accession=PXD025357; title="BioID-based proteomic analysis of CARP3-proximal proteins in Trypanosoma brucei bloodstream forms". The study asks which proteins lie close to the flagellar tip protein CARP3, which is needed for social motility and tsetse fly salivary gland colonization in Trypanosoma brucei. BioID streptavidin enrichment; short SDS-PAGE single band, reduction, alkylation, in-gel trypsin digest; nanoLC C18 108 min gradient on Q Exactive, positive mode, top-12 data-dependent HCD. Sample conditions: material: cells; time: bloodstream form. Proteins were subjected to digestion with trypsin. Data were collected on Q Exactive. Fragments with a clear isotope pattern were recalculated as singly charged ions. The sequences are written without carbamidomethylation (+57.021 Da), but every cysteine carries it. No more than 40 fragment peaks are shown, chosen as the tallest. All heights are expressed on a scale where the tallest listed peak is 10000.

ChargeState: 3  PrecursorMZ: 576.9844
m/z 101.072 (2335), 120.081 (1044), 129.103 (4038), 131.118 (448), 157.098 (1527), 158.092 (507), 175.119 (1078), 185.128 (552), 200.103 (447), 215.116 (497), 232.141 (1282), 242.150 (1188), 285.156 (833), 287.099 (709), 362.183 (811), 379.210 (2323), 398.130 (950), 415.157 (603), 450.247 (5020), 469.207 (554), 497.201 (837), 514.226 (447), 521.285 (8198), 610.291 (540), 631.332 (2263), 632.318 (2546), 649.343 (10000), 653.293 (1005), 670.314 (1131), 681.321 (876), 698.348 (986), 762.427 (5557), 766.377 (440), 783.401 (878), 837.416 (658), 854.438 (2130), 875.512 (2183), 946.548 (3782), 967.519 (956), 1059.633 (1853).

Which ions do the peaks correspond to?
175.119 y1 +R, 232.141 y2 +G, 379.210 y3 +F, 450.247 y4 +A, 521.285 y5 +A, 649.343 y6 +Q, 762.427 y7 +L, 875.512 y8 +L, 946.548 y9 +A, 1059.633 y10 +I, 157.098 b2 +GV, 285.156 b3 +Q, 670.314 b7, 783.401 b8 +I, 854.438 b9 +A, 967.519 b10 +L, 158.092 y1-NH3, 215.116 y2-NH3, 362.183 y3-NH3, 632.318 y6-NH3, 653.293 b7-NH3, 766.377 b8-NH3, 837.416 b9-NH3, 129.103 a2, 185.128 internal-IA, 200.103 internal-QA, 242.150 internal-LQ, 287.099 internal-GND, 415.157 internal-QGND, 101.072 imm Q, 120.081 imm F

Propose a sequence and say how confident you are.
GVQGNDVIALLQAAFGR [0.99]

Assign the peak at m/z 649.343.
Identity of m/z 649.343: y6 - the last 6 residues (QAAFGR), charge 1+.

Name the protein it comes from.
Phosphotransferase (Tb10.70.5800, Q38C41), residues 185 to 201; it is shared, with other genes numbering 1.

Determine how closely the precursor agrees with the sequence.
Calculated m/z: 576.9846; error: -0.3 ppm.